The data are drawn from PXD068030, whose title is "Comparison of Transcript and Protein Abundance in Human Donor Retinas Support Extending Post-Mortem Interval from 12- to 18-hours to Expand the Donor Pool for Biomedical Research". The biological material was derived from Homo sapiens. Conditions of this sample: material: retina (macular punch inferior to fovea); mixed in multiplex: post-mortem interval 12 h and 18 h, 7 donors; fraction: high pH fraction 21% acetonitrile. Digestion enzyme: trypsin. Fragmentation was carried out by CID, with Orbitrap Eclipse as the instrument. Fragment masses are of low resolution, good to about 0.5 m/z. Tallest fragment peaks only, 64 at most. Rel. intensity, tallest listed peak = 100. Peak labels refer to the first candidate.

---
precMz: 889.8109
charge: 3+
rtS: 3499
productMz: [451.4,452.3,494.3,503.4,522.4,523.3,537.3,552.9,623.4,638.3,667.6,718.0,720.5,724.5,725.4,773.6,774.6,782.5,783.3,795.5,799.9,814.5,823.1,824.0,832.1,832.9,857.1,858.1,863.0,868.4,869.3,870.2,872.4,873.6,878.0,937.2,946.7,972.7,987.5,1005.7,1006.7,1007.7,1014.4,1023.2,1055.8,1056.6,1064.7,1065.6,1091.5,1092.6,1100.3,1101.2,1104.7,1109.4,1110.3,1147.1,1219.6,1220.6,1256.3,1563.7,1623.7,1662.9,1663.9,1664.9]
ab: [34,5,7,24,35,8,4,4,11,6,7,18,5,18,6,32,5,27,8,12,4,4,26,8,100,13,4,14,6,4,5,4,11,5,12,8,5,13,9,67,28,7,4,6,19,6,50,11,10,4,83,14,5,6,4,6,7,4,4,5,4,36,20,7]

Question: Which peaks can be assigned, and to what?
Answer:
451.4  y1
522.4  y2
623.4  y3
724.5  y4
795.5  y5
1005.7  y7
503.4  y7^2
1104.7  y8
552.9  y8^2
638.3  b3
1091.5  b7
1219.6  b8
667.6  b9^2
718.0  b10^2
1563.7  b11
782.5  b11^2
1662.9  b12
832.1  b12^2
937.2  b14^2
972.7  b15^2
1023.2  b16^2
773.6  b11-H2O^2
823.1  b12-H2O^2
1064.7  b17-H2O^2
1100.3  b18-H2O^2
452.3  y1 M+1
725.4  y4 M+1
1006.7  y7 M+1
1092.6  b7 M+1
1220.6  b8 M+1
1663.9  b12 M+1

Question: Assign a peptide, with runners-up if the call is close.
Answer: (+304.21)-AM(+15.99)DPQDLQNTEVPIATTAK(+304.21)
Conf.: secure, 99%

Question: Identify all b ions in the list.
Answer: b3, b7, b8, b9, b10, b11, b12, b14, b15 and b16.

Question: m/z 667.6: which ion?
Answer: At m/z 667.6: b9^2, corresponding to the first 9 residues (AMDPQDLQN), charge 2+.

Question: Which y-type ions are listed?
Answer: y1, y2, y3, y4, y5, y7 and y8.

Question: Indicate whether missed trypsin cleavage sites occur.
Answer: It has none.